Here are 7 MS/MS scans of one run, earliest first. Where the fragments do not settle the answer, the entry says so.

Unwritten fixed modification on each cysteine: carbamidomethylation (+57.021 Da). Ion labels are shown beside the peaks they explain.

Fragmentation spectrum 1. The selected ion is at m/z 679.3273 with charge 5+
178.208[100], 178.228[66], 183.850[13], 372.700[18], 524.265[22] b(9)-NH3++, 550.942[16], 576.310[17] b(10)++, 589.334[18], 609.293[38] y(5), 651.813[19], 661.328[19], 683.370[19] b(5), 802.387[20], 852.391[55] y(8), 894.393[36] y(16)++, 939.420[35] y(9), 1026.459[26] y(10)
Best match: VK(+114.04)GHFGPINSVAFHPDGK(+114.04)SYSSGGEDGYVR
Est. probability: 0.35

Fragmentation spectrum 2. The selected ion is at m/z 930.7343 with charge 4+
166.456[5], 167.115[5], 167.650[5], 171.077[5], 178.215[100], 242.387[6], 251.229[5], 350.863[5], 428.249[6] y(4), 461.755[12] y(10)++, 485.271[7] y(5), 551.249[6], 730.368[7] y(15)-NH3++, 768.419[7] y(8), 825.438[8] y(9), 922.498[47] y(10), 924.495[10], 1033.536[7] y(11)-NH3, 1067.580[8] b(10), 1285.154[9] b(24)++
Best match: ESAIVSRPLNPFTAK(+114.04)ALSGTSPDDVQPGPSVGPPSK via the M+2 peak
Est. probability: 0.60

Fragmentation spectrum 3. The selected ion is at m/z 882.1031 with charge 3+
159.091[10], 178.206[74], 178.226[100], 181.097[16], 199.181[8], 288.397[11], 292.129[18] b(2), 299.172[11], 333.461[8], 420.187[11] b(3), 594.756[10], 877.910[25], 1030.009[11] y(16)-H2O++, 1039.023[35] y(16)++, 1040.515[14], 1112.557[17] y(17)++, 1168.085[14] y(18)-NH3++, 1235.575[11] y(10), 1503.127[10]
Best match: YQQFPEFK(+114.04)ILNHDMTLTEFK via the M+1 peak
Est. probability: 0.55

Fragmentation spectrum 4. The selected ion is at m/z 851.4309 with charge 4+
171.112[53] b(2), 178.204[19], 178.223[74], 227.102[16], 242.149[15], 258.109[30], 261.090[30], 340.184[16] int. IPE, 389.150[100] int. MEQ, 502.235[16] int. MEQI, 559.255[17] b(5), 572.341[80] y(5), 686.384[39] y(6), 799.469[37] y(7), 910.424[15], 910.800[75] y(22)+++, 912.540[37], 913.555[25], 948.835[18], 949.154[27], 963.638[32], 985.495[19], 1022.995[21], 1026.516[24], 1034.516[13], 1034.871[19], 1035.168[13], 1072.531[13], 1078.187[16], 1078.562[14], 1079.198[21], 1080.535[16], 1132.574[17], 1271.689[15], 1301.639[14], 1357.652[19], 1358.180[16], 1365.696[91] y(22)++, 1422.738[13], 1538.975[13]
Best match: AVMEQIPEIQKDSLDQFDCK(+114.04)LLNPSLQK via the M+1 peak
Est. probability: 0.80
Runners-up: AVMEQIPEIQK(+114.04)DSLDQFDCKLLNPSLQK via the M+1 peak 0.05
The doubt is over which residue is modified.
From protein: Exportin-5 (XPO5, Q9HAV4)
Position in protein: 1113-1140

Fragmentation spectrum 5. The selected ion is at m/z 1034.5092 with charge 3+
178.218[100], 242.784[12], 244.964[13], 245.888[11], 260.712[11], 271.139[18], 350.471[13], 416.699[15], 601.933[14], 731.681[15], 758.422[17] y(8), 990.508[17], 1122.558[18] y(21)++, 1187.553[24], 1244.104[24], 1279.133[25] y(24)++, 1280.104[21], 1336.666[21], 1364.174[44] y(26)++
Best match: MK(+114.04)GLALEAESELERQDEALDGVAAAVDR via the M+1 peak
Est. probability: 0.55

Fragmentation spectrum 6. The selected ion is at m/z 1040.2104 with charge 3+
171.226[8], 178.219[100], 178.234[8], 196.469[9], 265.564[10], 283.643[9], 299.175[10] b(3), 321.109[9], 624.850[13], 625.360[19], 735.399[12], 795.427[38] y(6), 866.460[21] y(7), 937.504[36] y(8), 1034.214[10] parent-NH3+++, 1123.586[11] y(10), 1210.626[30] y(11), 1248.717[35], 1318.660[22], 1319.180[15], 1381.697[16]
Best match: LGQALTEVYAK(+114.04)ANSFTVSSVAAPSWLHR via the M+1 peak
Est. probability: 0.55

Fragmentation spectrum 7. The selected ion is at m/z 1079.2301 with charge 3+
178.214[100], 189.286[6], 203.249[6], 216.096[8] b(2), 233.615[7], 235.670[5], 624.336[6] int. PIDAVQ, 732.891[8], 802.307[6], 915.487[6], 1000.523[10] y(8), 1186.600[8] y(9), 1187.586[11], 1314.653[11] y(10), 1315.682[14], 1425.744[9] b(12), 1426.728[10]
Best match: SQIK(+114.04)EGKPSWGLPIDAVQWDICNLPLR via the M+1 peak
Est. probability: 0.30
Runners-up: SQIKEGK(+114.04)PSWGLPIDAVQWDICNLPLR via the M+1 peak 0.30
The doubt is over which residue is modified.

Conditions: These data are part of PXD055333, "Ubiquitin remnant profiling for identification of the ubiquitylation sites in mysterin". The analysed material came from Homo sapiens. Sample conditions: strain: HEK293T; material: cells; genotype: mysterin RING finger mutant (H4014N) overexpression; extract: K-ε-GG ubiquitin remnant peptide enrichment. Digest: trypsin. MS2 spectra: HCD, acquired on Orbitrap Fusion Lumos.